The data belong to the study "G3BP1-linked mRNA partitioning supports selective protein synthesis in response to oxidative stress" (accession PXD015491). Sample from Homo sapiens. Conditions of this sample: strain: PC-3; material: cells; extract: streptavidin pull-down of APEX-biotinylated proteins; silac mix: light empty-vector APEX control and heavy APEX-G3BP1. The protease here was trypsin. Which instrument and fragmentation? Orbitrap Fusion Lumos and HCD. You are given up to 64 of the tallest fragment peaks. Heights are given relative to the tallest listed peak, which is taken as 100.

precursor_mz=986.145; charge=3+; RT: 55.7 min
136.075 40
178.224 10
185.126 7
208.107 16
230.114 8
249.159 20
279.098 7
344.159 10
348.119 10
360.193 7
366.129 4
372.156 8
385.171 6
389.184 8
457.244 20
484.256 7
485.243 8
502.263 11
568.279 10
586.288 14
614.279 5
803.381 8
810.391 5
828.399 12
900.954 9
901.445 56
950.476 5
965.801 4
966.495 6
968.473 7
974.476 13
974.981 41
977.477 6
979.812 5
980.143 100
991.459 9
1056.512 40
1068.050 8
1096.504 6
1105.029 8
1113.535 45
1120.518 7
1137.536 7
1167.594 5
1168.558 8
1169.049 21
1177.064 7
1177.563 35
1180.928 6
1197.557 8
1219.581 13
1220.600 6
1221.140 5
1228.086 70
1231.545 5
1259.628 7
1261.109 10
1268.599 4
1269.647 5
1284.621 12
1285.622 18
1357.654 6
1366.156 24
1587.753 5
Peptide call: QPYITQNYFPVGTVVEYEC(cam)R(+10)PGYR(+10), probability 99%
Mods: carbamidomethylation on C19, a heavy SILAC label on R20 and a heavy SILAC label on R24; Molecular formula: C122[13C]12H194N26[15N]8O39S; Calculated monoisotopic mass: 2955.4129 Da; Intensity explained: 75%; Backbone bonds with an ion: 13 of 23; From protein: Complement decay-accelerating factor (CD55, P08174); Location: 111-134; Order taken from the database: Q1-P2, P10-V11, G12-E16, Y17-E18, C19-R20, P21-Y23
Peaks accounted for:
| m/z | ion |
|---|---|
| 136.075 | imm. Y |
| 185.126 | y1 |
| 208.107 | b2-H2O |
| 230.114 | int(TQ) |
| 344.159 | int(TQN) |
| 372.156 | b3-NH3 |
| 389.184 | b3 |
| 457.244 | int(ITQN) |
| 484.256 | b4-H2O |
| 485.243 | b4-NH3 |
| 502.263 | b4 |
| 586.288 | b5-NH3 |
| 803.381 | y13++ |
| 828.399 | y6 |
| 901.445 | y15++ |
| 974.981 | y16++ |
| 980.143 | parent-H2O+++ |
| 991.459 | b8-NH3 |
| 1056.512 | y17++ |
| 1105.029 | y18-NH3++ |
| 1113.535 | y18++ |
| 1120.518 | y8 |
| 1137.536 | b9-H2O |
| 1168.558 | y19-H2O++ |
| 1169.049 | y19-NH3++ |
| 1177.563 | y19++ |
| 1219.581 | b20-NH3++ |
| 1228.086 | b20++ |
| 1231.545 | y9-H2O |
| 1284.621 | y21++ |
| 1357.654 | y22-NH3++ |
| 1366.156 | y22++ |
| 1587.753 | y13-H2O |